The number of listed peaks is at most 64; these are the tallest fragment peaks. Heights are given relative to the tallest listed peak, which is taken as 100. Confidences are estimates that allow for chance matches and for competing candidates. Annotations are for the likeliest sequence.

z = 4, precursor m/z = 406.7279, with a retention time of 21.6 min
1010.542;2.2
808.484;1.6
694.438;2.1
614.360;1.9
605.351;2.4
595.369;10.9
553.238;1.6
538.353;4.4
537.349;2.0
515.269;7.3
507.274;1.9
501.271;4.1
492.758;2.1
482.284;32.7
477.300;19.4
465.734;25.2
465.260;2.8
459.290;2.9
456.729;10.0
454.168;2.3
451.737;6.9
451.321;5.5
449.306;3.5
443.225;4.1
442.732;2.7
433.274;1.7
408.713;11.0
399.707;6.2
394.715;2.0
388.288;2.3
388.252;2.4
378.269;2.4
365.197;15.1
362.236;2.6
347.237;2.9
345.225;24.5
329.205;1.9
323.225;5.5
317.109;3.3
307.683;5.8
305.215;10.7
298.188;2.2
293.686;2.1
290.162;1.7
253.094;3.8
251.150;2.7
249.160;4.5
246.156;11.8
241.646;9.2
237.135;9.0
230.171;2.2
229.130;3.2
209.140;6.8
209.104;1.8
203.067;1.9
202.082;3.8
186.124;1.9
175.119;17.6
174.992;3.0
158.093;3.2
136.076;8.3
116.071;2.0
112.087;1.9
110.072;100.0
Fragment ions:
mz,ion
175.12,y1 +R
246.16,y2 +A
345.23,y3 +V
482.28,y4 +H
241.65,y4²⁺
595.37,y5 +L
298.19,y5²⁺
694.44,y6 +V
808.48,y7 +N
1010.54,y9 +DS
477.30,b2 +(+304.21)-TA
614.36,b3 +H
307.68,b3²⁺
365.20,b4²⁺ +D
408.71,b5²⁺ +S
465.73,b6²⁺ +N
515.27,b7²⁺ +V
158.09,y1-NH3
229.13,y2-NH3
465.26,y4-NH3
459.29,b2-H2O
399.71,b5-H2O²⁺
456.73,b6-H2O²⁺
378.27,a1
449.31,a2
202.08,internal SN
203.07,internal DS
209.10,internal AH
209.14,internal HV-CO
237.14,internal HV
251.15,internal LH
253.09,internal HD
317.11,internal DSN
454.17,internal HDSN
110.07,immonium H
112.09,immonium R-NH3
305.22,tag ion
Rank 1: (+304.21)-TAHDSNVLHVAR
Certainty: 99%
Runners-up: none close
Modifications: a TMTpro tag on the N-terminus; Mass error: +0.7 ppm; Matched intensity: 82%; Bond coverage: 10 of 11; Protein's organism: Homo sapiens; Neutral mass: 1622.882 Da

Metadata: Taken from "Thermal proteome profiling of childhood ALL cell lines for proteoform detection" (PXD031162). The biological source of the sample is Homo sapiens. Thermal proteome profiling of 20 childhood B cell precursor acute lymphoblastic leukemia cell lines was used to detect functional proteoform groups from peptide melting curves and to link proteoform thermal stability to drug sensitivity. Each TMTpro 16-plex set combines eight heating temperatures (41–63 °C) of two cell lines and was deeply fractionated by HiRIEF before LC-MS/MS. Cells heated 3 min at 8 temperatures (41–63 °C), freeze-thaw lysis, soluble fraction digested with Lys-C/trypsin, TMTpro 16-plex labeled (two cell lines per set), HiRIEF fractionation (pI 3-10), nanoLC C18 on Q Exactive HF, DDA top5 HCD. Sample conditions: material: cells; health: childhood B cell precursor acute lymphoblastic leukemia; extract: soluble protein after heat treatment; fraction: 55. Cleaved with trypsin. How were the spectra acquired? On Q Exactive HF, using HCD.